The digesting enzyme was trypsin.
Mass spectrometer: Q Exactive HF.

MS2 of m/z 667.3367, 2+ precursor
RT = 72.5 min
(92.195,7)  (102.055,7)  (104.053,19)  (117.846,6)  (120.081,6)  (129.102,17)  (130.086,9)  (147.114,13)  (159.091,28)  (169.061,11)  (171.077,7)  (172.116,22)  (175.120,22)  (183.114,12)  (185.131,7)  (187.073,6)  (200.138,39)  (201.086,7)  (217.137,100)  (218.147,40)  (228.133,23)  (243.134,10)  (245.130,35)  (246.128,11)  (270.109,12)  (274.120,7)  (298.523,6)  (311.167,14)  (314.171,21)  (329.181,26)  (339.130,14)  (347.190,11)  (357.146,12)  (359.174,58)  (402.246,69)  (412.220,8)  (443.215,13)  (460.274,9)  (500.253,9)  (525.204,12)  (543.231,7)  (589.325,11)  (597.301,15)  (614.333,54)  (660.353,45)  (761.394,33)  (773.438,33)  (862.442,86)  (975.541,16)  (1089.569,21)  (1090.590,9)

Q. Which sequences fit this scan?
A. EGTSWIAEIEAK (99%)

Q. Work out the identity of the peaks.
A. 147.114: y(1) +K, 218.147: y(2) +A, 347.190: y(3) +E, 460.274: y(4) +I, 589.325: y(5) +E, 660.353: y(6) +A, 773.438: y(7) +I, 187.073: b(2) +EG, 129.102: y(1)-H2O, 130.086: y(1)-NH3, 200.138: y(2)-H2O, 329.181: y(3)-H2O, 169.061: b(2)-H2O, 270.109: b(3)-H2O, 357.146: b(4)-H2O, 102.055: a(1), 314.171: int(IAE), 443.215: int(AEIE), 159.091: imm W
Apparently also in the isolation window: MINITFPDGAVR/2 at m/z 667.35, with 175.120: y(1), 245.130: b(2), 359.174: b(3), 402.246: y(4), 761.394: y(7), 862.442: y(8), 1089.569: y(10)